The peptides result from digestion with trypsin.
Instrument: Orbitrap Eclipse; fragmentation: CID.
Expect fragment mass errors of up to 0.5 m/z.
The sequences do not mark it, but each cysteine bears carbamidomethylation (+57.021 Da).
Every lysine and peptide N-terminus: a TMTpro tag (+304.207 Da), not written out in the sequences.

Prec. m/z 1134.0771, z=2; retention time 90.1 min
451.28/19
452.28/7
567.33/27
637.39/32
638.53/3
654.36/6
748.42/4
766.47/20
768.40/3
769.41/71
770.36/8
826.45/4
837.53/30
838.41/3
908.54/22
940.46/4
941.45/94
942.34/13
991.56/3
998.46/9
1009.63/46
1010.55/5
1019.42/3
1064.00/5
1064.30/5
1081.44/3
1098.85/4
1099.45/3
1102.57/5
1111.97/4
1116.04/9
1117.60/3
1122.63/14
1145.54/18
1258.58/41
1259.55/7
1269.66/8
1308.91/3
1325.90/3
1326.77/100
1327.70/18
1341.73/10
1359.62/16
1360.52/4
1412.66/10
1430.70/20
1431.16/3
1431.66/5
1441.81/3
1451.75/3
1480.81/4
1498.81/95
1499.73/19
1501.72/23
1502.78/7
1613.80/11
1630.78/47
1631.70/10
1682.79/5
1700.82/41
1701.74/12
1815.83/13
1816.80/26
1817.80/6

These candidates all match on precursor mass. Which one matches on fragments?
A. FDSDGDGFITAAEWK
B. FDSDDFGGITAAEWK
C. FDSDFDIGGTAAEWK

FDSDGDGFITAAEWK, choice A. b and y ion matches: 27 for A, 22 for B and 20 for C.

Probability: 99%
Assigned peaks: 451.28 y1; 452.28 b1; 567.33 b2; 637.39 y2; 638.53 y2 iso1; 654.36 b3; 748.42 y3-H2O; 766.47 y3; 769.41 b4; 770.36 b4 iso1; 826.45 b5; 837.53 y4; 838.41 y4 iso1; 908.54 y5; 941.45 b6; 942.34 b6 iso1; 991.56 y6-H2O; 998.46 b7; 1009.63 y6; 1010.55 y6 iso1; 1117.60 a8; 1122.63 y7; 1145.54 b8; 1258.58 b9; 1259.55 b9 iso1; 1269.66 y8; 1326.77 y9; 1327.70 y9 iso1; 1341.73 b10-H2O; 1359.62 b10; 1360.52 b10 iso1; 1412.66 b11-H2O; 1430.70 b11; 1441.81 y10; 1480.81 y11-H2O; 1498.81 y11; 1499.73 y11 iso1; 1501.72 b12; 1502.78 b12 iso1; 1613.80 y12; 1630.78 b13; 1631.70 b13 iso1; 1682.79 y13-H2O; 1700.82 y13; 1701.74 y13 iso1; 1815.83 y14; 1816.80 b14; 1817.80 b14 iso1